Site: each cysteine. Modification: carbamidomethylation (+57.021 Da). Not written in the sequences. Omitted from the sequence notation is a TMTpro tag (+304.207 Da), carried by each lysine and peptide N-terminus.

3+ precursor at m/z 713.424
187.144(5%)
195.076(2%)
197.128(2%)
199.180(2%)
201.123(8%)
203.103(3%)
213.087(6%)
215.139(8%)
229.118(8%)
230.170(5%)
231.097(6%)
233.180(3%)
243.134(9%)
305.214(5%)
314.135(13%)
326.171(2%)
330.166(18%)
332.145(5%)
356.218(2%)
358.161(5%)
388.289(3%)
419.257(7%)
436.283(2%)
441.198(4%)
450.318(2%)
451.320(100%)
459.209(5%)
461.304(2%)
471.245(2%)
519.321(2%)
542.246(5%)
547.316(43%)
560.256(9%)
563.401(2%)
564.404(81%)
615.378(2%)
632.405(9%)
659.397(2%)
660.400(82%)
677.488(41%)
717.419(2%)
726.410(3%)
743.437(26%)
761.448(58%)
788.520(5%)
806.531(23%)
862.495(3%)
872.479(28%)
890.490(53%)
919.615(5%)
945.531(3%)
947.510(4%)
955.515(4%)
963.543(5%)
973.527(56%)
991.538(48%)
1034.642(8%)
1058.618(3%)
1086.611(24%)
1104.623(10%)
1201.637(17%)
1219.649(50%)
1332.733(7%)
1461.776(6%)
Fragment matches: y1 +K 451.32, y2 +I 564.40, y3 +L 677.49, y4 +E 806.53, y5 +L 919.62, y6 +D 1034.64, b1 +N 419.26, b2 +Q 547.32, b3 +I 660.40, b4 +T 761.45, b5 +E 890.49, b6 +T 991.54, b7 +L 1104.62, b8 +D 1219.65, b9 +L 1332.73, b10 +E 1461.78, y4-H2O 788.52, b4-H2O 743.44, b5-H2O 872.48, b6-H2O 973.53, b7-H2O 1086.61, b8-H2O 1201.64, a2 519.32, a3 632.41, a5 862.50, a6 963.54, internal-IT-CO 187.14, internal-IT-H2O 197.13, internal-LD-CO 201.12, internal-TE-CO 203.10, internal-TE-H2O 213.09, internal-IT 215.14, internal-LD 229.12, internal-TE 231.10, internal-LE 243.13, internal-TET-H2O 314.14, internal-TLD 330.17, internal-TET 332.15, internal-LEL 356.22, internal-DLE 358.16, internal-ETLD 459.21, internal-LDLE 471.25, whole tag 305.21
Possible peptides:
1. NQITETLDLELIK	0.99
Formula: C83[13C]14H166N18[15N]4O30
Theoretical neutral mass: 2137.2491 Da
Explained intensity: 93%
Protein match: T-complex 11 like 1 (Tcp11l1, A0A8I5ZPS2)
Species: Rattus norvegicus
Observed mass: 2137.250 Da
Residues the ladder does not order: none

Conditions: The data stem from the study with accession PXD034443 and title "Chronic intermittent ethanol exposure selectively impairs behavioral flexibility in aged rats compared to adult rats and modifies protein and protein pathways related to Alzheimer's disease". Taxon: Rattus norvegicus. Conditions of this sample: material: hippocampus; time: aged (70 weeks old at start); tmt mix: ethanol gavage and water gavage rats; fraction: 1. Digestion of the proteins employed trypsin. Measurements were performed with Q Exactive HF as the instrument.